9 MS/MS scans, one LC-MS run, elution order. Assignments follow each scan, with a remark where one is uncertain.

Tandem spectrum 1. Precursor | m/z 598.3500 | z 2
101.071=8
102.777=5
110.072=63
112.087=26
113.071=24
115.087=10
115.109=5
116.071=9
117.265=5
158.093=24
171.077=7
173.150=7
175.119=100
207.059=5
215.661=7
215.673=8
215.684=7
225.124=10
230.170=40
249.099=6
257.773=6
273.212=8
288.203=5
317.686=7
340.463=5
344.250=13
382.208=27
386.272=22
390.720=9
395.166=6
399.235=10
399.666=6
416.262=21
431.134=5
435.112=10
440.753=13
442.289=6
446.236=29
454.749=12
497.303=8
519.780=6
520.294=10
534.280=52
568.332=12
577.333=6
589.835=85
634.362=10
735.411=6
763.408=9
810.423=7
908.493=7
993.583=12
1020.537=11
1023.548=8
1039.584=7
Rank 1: no confident match

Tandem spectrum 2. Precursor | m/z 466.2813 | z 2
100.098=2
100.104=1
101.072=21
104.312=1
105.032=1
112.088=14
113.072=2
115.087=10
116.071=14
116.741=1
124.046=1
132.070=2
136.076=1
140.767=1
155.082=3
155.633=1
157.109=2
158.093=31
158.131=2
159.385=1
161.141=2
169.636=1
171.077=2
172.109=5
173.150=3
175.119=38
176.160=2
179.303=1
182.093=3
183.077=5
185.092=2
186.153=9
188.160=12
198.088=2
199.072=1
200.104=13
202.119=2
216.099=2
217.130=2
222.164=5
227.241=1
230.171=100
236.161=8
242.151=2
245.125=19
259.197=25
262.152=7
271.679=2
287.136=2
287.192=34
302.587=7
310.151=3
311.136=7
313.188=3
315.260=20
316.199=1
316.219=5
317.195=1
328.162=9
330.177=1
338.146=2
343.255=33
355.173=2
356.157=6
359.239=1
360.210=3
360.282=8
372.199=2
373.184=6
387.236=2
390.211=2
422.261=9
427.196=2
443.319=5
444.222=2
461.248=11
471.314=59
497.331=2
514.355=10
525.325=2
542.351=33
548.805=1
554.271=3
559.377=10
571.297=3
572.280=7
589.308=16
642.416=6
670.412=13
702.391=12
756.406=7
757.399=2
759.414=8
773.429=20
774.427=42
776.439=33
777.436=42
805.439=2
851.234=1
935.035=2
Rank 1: no confident match

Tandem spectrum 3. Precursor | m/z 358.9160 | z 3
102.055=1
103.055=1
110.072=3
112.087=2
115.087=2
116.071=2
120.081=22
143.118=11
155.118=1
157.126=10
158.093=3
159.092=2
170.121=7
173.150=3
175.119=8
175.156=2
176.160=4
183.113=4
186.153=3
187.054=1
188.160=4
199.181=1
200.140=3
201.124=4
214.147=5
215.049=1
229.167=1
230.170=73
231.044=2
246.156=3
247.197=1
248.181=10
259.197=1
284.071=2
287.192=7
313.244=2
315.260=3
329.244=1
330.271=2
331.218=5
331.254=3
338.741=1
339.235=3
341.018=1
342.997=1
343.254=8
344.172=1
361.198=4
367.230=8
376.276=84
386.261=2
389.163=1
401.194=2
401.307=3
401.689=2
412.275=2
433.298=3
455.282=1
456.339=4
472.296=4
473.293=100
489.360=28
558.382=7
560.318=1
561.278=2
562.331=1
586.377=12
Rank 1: unassigned

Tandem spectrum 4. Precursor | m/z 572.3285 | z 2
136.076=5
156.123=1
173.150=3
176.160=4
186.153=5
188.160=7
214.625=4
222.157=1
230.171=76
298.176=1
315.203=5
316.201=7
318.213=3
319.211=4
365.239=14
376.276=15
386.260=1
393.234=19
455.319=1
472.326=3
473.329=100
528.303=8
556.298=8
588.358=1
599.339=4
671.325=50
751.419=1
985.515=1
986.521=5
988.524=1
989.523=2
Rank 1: [TMT6plex]-YYGSRLR (30%); anything else (70%)
Annotated peaks:
* 136.076 = imm(Y)
* 230.171 = cleaved tag
* 365.239 = a1
* 393.234 = b1
* 528.303 = a2
* 556.298 = b2
* 588.358 = y5
* 751.419 = y6

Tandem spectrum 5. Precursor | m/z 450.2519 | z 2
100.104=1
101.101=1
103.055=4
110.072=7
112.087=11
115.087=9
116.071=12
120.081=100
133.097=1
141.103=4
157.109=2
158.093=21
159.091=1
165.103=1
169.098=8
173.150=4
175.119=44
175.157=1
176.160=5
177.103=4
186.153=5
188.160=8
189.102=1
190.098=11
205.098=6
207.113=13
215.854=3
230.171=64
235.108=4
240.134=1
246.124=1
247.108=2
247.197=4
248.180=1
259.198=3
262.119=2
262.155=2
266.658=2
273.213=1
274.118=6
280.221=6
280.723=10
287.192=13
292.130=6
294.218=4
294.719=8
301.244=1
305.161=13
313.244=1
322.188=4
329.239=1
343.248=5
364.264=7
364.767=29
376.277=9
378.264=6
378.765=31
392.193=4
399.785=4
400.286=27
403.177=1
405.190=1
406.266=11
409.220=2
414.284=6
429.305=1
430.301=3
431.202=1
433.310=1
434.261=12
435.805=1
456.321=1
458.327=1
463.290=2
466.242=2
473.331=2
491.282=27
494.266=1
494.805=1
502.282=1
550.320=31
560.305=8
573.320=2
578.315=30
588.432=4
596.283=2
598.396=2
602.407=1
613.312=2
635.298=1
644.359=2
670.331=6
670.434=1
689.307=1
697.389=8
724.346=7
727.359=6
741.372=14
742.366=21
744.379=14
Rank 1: unassigned

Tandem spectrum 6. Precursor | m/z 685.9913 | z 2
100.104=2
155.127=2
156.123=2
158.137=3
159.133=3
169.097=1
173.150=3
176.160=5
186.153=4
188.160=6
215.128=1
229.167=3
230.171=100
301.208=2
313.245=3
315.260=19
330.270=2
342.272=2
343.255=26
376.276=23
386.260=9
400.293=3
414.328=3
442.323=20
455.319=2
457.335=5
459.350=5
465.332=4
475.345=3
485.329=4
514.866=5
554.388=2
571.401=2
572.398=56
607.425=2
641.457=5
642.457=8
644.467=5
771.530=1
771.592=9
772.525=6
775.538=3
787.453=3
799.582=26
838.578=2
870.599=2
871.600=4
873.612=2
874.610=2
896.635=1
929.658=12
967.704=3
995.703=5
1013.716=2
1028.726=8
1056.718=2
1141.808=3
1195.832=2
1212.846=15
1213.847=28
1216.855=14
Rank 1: no confident match

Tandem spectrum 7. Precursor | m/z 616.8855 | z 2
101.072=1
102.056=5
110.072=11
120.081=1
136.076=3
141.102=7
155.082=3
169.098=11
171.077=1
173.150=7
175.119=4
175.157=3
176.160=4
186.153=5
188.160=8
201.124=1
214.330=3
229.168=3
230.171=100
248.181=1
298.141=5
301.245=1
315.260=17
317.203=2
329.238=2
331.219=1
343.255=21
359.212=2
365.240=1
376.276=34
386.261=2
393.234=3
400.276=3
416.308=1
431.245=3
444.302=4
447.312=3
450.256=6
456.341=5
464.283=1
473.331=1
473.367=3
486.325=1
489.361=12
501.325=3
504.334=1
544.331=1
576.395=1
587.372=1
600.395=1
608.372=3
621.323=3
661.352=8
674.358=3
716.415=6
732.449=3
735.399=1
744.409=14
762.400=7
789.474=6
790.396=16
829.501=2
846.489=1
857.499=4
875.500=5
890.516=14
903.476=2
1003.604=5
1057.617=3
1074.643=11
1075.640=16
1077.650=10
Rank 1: [TMT6plex]-ITGNELK[TMT6plex] (65%); anything else (35%)
Annotated peaks:
* 102.056 = imm(E)
* 230.171 = cleaved tag
* 315.260 = a1
* 343.255 = b1
* 376.276 = y1
* 416.308 = a2
* 444.302 = b2
* 473.331 = a3
* 489.361 = y2
* 501.325 = b3
* 600.395 = y3-H2O
* 608.372 = parent-NH3++
* 716.415 = a5
* 732.449 = y4
* 744.409 = b5
* 789.474 = y5
* 829.501 = a6
* 857.499 = b6
* 890.516 = y6

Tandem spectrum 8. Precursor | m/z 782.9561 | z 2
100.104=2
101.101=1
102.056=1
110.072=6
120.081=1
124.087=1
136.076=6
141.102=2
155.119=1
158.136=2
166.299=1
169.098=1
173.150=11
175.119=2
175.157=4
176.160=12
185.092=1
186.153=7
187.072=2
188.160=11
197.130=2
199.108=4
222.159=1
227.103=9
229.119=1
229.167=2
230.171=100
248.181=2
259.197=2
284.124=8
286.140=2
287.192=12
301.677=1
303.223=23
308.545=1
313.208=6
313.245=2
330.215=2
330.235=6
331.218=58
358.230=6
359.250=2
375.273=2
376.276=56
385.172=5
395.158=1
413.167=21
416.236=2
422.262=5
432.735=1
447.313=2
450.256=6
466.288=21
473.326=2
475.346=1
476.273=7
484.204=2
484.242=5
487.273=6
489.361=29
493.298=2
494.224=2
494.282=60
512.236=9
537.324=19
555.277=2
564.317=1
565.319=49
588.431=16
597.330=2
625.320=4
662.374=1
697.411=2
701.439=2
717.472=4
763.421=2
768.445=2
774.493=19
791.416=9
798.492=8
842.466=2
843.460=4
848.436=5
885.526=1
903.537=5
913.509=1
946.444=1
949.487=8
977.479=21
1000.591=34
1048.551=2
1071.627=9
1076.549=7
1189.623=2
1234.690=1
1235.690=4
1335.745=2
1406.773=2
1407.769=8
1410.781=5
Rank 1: [TMT6plex]-TM[Oxidation]QELELVK[TMT6plex] (45%); anything else (55%)
Annotated peaks:
* 102.056 = imm(E)
* 230.171 = cleaved tag
* 303.223 = a1
* 331.218 = b1
* 359.250 = y1-NH3
* 376.276 = y1
* 450.256 = a2
* 475.346 = y2
* 588.431 = y3
* 717.472 = y4
* 848.436 = b5
* 949.487 = a6
* 977.479 = b6
* 1189.623 = b8
* 1234.690 = y8

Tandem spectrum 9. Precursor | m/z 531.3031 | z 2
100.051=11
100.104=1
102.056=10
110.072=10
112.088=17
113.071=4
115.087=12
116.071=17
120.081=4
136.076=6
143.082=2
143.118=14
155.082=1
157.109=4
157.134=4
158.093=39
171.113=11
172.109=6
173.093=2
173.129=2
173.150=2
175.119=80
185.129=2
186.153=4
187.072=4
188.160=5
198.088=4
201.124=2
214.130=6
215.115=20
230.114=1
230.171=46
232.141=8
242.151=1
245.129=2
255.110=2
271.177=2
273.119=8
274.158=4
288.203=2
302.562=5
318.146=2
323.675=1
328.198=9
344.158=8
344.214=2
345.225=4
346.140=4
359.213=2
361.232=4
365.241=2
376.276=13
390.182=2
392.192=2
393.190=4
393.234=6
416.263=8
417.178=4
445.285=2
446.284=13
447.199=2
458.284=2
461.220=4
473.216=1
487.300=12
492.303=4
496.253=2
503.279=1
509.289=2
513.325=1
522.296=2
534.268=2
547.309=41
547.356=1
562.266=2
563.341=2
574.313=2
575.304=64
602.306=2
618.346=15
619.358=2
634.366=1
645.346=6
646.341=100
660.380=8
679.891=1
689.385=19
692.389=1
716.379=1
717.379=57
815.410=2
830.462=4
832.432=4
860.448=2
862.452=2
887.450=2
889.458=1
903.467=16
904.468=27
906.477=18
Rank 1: no peptide assigned

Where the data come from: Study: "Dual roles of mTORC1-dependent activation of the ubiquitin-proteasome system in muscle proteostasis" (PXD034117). Sample species: Mus musculus. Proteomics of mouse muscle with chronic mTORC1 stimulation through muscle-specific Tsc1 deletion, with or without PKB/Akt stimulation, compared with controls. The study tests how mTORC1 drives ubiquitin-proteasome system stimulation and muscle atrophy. The sample: material: skeletal muscle. Protein cleavage by trypsin. Spectra were acquired on Q Exactive HF.